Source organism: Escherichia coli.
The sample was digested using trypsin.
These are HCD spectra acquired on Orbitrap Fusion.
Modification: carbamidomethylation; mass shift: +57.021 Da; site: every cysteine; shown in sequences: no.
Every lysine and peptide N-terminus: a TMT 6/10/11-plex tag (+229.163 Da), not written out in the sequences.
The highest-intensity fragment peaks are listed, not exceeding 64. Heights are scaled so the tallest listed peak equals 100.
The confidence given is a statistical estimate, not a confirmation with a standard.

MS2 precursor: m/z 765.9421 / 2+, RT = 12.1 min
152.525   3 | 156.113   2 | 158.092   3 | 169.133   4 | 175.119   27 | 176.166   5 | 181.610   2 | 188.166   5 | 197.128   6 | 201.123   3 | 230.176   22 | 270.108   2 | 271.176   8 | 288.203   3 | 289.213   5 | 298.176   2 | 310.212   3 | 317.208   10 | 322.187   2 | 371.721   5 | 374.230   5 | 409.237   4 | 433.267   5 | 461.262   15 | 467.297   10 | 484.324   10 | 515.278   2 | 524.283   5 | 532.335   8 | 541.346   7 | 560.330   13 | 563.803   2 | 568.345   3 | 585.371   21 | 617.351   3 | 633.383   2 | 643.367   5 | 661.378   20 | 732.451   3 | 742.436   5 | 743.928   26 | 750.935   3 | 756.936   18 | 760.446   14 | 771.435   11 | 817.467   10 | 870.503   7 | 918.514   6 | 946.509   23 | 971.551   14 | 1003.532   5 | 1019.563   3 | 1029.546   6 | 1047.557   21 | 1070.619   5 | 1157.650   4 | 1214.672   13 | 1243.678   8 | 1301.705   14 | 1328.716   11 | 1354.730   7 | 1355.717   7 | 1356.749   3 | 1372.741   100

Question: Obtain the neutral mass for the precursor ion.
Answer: Multiplying (m/z − 1.00728) by 2 gives a neutral mass of 1529.870 Da.

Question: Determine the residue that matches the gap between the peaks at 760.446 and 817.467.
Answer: The residue matching the gap of 57.021 is glycine (G), residue mass 57.021.

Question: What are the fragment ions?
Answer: 175.119 -> y1 +R | 288.203 -> y2 +I | 484.324 -> y4 +PV | 585.371 -> y5 +T | 771.435 -> y7 +GE | 870.503 -> y8 +V | 971.551 -> y9 +T | 1070.619 -> y10 +V | 1157.650 -> y11 +S | 1214.672 -> y12 +G | 317.208 -> b1 +S | 374.230 -> b2 +G | 461.262 -> b3 +S | 560.330 -> b4 +V | 661.378 -> b5 +T | 760.446 -> b6 +V | 817.467 -> b7 +G | 946.509 -> b8 +E | 1047.557 -> b9 +T | 1243.678 -> b11 +PV | 1356.749 -> b12 +I | 158.092 -> y1-NH3 | 271.176 -> y2-NH3 | 467.297 -> y4-NH3 | 568.345 -> y5-NH3 | 643.367 -> b5-H2O | 742.436 -> b6-H2O | 1029.546 -> b9-H2O | 433.267 -> a3 | 918.514 -> a8 | 1019.563 -> a9 | 756.936 -> parent-H2O²⁺ | 169.133 -> PV-CO internal | 197.128 -> PV internal | 201.123 -> VT internal | 298.176 -> TPV internal | 310.212 -> PVI internal

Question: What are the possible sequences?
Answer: SGSVTVGETPVIR
Match probability: 99%
Alternative assignments: -

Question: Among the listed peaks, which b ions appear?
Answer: b1, b2, b3, b4, b5, b6, b7, b8, b9, b11 and b12.

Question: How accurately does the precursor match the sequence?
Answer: The computed m/z is 765.9381; the error is therefore +5.2 ppm.

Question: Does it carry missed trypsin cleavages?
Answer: There are none.